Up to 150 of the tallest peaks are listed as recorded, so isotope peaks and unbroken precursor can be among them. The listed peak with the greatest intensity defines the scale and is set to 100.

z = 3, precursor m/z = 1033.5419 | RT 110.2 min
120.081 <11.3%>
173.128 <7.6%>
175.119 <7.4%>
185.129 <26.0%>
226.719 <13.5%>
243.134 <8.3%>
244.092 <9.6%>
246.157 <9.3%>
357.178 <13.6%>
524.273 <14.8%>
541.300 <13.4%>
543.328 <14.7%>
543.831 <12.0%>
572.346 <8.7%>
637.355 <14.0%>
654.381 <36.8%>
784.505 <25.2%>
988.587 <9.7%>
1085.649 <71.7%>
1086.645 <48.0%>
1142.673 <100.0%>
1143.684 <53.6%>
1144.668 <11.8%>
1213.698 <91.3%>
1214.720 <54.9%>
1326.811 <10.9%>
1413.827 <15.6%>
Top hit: AIIENLPASEMIENC[+57.0215]SIAGPGFVNIVLAR
Assignment confidence: high, 90%
Chemical formula: C136H224N36O42S2; Precursor error: +3.2 ppm; Bond coverage: 11 of 28; Protein match: arginine--tRNA ligase (LOC101261392, A0A3Q7J2Z9); Organism: Solanum lycopersicum
Fragment assignments:
175.119 y1
246.157 y2
784.505 y7
988.587 y9
1085.649 y10
543.328 y10^2
1142.673 y11
1213.698 y12
1413.827 y14
185.129 b2
541.300 b5
654.381 b6
524.273 b5-NH3
637.355 b6-NH3
243.134 IE internal
244.092 EN internal
357.178 IEN internal
120.081 imm F
543.831 y10^2 isotope
1086.645 y10 isotope
1143.684 y11 isotope

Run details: The sample was obtained from Solanum lycopersicum. The sample: strain: Micro-Tom; material: stamens from 10 mm floral buds. Digestion was done with trypsin. Spectra were acquired on Q Exactive.